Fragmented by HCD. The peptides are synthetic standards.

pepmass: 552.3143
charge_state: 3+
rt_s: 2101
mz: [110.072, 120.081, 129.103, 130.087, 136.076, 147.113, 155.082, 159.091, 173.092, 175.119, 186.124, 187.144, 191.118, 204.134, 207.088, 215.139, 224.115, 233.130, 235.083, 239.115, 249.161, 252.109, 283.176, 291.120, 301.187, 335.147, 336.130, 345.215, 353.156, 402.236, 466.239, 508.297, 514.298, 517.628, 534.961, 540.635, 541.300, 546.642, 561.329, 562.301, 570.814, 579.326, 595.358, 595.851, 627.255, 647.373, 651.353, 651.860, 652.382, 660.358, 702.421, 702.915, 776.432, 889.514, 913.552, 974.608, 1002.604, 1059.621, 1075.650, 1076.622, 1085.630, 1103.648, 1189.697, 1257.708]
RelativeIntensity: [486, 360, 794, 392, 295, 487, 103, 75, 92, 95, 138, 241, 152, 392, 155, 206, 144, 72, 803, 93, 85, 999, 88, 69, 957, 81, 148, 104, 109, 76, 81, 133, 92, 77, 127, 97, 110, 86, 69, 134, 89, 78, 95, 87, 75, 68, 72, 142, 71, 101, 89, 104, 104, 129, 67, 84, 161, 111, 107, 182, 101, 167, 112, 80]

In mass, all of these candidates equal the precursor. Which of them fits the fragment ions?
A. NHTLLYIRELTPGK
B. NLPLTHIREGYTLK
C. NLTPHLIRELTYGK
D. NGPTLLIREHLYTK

A
Series b and y, matched ions: 14 for A, 1 for B, 2 for C and 1 for D.

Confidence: 99%
Peak assignments:
  252.109 b2
  301.187 y3
  235.083 b2-NH3
  129.103 y1-H2O
  147.113 y1
  110.072 immonium H
  204.134 y2
  130.087 y1-NH3
  136.076 immonium Y
  187.144 int(TL-CO)
  215.139 int(TL)
  1076.622 y9
  336.130 b3-NH3
  224.115 a2
  186.124 y2-H2O
  562.301 b5-NH3
  1189.697 y10
  353.156 b3
  155.082 int(PG)
  595.358 y10++
  239.115 int(HT)
  514.298 y13+++
  570.814 b9++
  702.421 y12++
  283.176 y3-H2O
  546.642 prec-NH3+++
  249.161 y5-H2O++
  335.147 b3-H2O
  466.239 b4
  579.326 b5
  402.236 y4
  913.552 y8